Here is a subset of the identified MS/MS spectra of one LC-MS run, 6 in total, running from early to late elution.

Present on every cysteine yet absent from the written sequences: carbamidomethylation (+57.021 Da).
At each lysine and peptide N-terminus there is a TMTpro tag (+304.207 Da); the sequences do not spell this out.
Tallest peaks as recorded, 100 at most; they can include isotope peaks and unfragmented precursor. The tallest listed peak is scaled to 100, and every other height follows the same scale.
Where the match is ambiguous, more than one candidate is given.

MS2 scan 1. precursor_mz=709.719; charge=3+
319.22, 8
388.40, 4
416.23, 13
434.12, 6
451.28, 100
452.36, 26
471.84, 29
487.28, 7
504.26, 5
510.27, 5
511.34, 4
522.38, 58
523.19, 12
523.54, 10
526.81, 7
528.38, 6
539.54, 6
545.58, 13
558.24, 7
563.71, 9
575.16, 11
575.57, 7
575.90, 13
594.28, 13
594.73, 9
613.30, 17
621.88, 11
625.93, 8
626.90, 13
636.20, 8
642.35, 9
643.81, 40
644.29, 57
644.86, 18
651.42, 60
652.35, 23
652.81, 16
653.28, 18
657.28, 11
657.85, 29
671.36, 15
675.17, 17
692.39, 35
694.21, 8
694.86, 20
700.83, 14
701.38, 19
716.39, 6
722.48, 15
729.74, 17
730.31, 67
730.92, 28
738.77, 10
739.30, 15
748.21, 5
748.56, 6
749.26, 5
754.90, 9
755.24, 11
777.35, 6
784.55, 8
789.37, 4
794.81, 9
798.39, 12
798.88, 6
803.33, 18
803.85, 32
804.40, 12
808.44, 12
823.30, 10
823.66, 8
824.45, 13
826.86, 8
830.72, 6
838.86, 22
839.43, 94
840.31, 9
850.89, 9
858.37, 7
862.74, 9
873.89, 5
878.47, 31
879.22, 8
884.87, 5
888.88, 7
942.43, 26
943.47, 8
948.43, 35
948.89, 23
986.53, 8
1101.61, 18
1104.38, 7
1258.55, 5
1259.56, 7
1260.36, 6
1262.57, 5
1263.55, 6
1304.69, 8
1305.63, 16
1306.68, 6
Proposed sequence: ATADAGSPETVTAEAK
P(correct): 90%
Competing matches: none
Labelled peaks: 451.28 -> y1; 452.36 -> y1 isotope; 504.26 -> y2-H2O; 522.38 -> y2; 523.19 -> y2 isotope; 643.81 -> b11-H2O++; 651.42 -> y3; 652.35 -> y3 isotope; 652.81 -> b11++; 716.39 -> b5-H2O; 722.48 -> y4; 738.77 -> b13++; 803.85 -> b14++; 823.30 -> y5; 838.86 -> b15++; 878.47 -> b7; 1104.38 -> b9; 1304.69 -> b11

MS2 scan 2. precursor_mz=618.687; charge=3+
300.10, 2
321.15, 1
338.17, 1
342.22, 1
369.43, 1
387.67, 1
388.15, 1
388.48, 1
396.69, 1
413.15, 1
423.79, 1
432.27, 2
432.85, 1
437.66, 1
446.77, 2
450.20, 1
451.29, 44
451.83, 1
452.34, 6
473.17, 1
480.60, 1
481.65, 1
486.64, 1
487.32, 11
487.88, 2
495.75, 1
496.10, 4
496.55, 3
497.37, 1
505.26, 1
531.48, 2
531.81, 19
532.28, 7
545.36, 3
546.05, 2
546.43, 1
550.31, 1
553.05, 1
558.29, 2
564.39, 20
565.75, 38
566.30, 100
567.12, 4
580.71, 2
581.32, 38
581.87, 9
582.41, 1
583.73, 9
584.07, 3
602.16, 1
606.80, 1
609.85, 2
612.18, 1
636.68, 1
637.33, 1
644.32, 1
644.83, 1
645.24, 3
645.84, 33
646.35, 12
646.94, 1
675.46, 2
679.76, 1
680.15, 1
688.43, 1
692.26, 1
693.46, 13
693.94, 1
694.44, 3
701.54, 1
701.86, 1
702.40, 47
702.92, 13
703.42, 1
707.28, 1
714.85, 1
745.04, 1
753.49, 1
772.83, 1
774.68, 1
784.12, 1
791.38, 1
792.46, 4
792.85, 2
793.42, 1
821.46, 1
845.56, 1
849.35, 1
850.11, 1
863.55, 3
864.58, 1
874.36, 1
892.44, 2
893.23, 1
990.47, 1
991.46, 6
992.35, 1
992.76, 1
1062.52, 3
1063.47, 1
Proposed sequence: DADGQTVAVEIK
P(correct): 99%
Competing matches: none
Labelled peaks: 451.29 -> y1; 487.32 -> b7-H2O++; 531.81 -> b8++; 564.39 -> y2; 581.32 -> b9++; 645.24 -> b4-H2O; 645.84 -> b10++; 675.46 -> y3-H2O; 693.46 -> y3; 702.40 -> b11++; 792.46 -> y4; 863.55 -> y5; 864.58 -> y5 isotope; 991.46 -> b7; 992.35 -> b7 isotope; 1062.52 -> b8; 1063.47 -> b8 isotope

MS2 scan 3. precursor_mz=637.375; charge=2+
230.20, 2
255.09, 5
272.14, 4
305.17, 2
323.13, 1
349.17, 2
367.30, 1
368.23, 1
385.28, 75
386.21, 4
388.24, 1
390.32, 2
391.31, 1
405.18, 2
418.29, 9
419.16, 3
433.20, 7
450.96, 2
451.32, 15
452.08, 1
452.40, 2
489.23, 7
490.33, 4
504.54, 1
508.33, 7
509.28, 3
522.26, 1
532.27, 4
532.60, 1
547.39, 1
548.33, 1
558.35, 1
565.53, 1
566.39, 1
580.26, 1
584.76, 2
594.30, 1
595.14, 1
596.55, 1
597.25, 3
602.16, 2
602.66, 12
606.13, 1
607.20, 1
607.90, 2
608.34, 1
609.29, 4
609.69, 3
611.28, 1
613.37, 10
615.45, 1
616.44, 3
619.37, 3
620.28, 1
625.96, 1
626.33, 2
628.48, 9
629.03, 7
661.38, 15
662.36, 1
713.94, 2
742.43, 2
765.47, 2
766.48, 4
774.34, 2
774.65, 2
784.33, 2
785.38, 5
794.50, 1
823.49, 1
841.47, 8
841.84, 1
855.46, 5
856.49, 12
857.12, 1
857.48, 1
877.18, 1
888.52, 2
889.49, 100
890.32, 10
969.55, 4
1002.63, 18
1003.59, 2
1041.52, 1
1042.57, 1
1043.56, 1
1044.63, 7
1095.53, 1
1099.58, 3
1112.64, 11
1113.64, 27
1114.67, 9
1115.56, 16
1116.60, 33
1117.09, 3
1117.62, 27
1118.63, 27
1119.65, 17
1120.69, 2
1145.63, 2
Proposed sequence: QVELDLPR
P(correct): 99%
Competing matches: none
Labelled peaks: 255.09 -> y2-NH3; 272.14 -> y2; 385.28 -> y3; 386.21 -> y3 isotope; 405.18 -> a1; 433.20 -> b1; 532.27 -> b2; 613.37 -> y5; 628.48 -> p-H2O++; 661.38 -> b3; 662.36 -> b3 isotope; 742.43 -> y6; 841.47 -> y7; 889.49 -> b5; 890.32 -> b5 isotope; 1002.63 -> b6; 1003.59 -> b6 isotope; 1099.58 -> b7

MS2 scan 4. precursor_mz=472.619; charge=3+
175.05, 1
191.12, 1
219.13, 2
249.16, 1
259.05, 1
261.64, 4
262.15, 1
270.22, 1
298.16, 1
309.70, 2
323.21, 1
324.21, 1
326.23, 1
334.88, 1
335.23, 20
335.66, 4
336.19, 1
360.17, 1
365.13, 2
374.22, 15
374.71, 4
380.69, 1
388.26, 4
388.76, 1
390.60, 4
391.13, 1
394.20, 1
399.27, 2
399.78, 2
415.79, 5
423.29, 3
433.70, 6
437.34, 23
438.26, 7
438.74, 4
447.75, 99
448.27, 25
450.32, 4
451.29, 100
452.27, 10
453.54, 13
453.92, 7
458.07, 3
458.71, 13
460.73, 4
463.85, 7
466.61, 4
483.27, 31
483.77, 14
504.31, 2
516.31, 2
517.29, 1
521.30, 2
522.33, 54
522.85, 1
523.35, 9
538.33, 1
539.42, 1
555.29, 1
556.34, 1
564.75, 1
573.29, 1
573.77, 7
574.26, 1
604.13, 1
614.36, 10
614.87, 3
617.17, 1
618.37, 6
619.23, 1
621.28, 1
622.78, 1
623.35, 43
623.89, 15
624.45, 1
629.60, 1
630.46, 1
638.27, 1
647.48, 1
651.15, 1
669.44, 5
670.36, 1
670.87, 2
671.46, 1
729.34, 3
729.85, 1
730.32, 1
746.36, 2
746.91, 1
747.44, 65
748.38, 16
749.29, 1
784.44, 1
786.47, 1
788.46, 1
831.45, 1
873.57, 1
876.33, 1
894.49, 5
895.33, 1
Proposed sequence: LAEEFAK
P(correct): 99%
Competing matches: none
Labelled peaks: 261.64 -> y2++; 335.23 -> y3++; 374.22 -> b4++; 399.78 -> y4++; 438.74 -> b5-H2O++; 447.75 -> b5++; 451.29 -> y1; 452.27 -> y1 isotope; 483.27 -> b6++; 522.33 -> y2; 618.37 -> b3; 619.23 -> b3 isotope; 669.44 -> y3; 670.36 -> y3 isotope; 747.44 -> b4; 748.38 -> b4 isotope; 894.49 -> b5; 895.33 -> b5 isotope

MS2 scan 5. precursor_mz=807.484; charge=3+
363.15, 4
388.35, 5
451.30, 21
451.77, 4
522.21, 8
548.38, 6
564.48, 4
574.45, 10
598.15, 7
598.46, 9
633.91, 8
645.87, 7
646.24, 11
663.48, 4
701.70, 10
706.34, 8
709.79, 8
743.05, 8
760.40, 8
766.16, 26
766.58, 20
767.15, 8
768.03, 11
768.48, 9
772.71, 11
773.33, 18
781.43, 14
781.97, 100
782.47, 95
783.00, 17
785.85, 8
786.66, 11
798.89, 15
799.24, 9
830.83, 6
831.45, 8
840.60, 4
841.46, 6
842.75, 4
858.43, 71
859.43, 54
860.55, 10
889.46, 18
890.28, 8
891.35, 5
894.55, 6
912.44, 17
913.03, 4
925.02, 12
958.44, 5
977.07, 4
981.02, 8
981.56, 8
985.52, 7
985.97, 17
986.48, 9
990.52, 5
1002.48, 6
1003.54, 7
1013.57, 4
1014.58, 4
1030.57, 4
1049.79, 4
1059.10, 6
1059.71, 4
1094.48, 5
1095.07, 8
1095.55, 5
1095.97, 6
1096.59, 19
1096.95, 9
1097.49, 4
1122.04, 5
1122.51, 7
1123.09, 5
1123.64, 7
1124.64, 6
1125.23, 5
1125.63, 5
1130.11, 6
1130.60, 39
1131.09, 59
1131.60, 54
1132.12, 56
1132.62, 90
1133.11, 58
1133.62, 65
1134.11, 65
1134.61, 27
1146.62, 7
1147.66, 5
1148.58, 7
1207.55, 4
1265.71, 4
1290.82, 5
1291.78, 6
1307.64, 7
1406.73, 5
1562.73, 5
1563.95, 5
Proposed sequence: GVLGEELQKPYFK
P(correct): 99%
Competing matches: none
Labelled peaks: 451.30 -> y1; 574.45 -> b3; 598.46 -> y2; 645.87 -> y5++; 709.79 -> y6++; 760.40 -> b5; 766.58 -> y7++; 781.97 -> b9++; 841.46 -> y4-NH3; 858.43 -> y4; 889.46 -> b6; 890.28 -> b6 isotope; 912.44 -> b11++; 985.97 -> b12++; 1002.48 -> b7; 1130.60 -> b8; 1290.82 -> y5

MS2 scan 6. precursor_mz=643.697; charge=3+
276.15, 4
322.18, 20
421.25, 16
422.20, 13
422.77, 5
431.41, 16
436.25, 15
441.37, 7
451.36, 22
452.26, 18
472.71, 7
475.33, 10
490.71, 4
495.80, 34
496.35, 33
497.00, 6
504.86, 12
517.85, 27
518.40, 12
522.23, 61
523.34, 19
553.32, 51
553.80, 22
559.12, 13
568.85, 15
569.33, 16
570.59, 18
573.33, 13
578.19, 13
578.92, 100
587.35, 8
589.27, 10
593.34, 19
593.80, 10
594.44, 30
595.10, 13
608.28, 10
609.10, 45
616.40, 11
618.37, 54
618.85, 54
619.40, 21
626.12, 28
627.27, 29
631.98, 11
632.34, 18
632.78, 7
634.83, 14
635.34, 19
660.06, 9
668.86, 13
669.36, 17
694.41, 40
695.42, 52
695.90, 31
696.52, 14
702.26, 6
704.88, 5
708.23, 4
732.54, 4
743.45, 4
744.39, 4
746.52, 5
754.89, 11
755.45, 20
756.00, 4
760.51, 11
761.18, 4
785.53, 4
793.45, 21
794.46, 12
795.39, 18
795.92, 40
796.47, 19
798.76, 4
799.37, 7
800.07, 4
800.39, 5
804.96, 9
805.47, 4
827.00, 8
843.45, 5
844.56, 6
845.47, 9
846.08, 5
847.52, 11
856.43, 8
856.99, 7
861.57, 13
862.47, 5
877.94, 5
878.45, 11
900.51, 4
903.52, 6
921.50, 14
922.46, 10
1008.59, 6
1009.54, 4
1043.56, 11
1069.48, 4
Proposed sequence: AVVGETFQVTATVFR
P(correct): 90%
Competing matches: none
Labelled peaks: 322.18 -> y2; 421.25 -> y3; 475.33 -> b2; 495.80 -> b7-H2O++; 504.86 -> b7++; 522.23 -> y4; 523.34 -> y4 isotope; 568.85 -> b8++; 593.34 -> y5; 618.37 -> b9++; 660.06 -> b10-H2O++; 668.86 -> b10++; 694.41 -> y6; 695.42 -> b11-H2O++; 754.89 -> b12++; 760.51 -> b5; 793.45 -> y7; 794.46 -> y7 isotope; 843.45 -> b6-H2O; 861.57 -> b6; 862.47 -> b6 isotope; 878.45 -> b14++; 903.52 -> y8-H2O; 921.50 -> y8; 922.46 -> y8 isotope; 1008.59 -> b7; 1009.54 -> b7 isotope

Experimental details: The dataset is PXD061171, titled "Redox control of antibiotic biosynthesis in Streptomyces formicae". Organism of origin: Streptomyces formicae. Sample conditions: material: whole-cell biomass; medium: SFM agar; time: 5 days growth. Cleaved with trypsin. The fragmentation method was CID, and the measurements were made on Orbitrap Eclipse. Expect fragment mass errors of up to 0.5 m/z.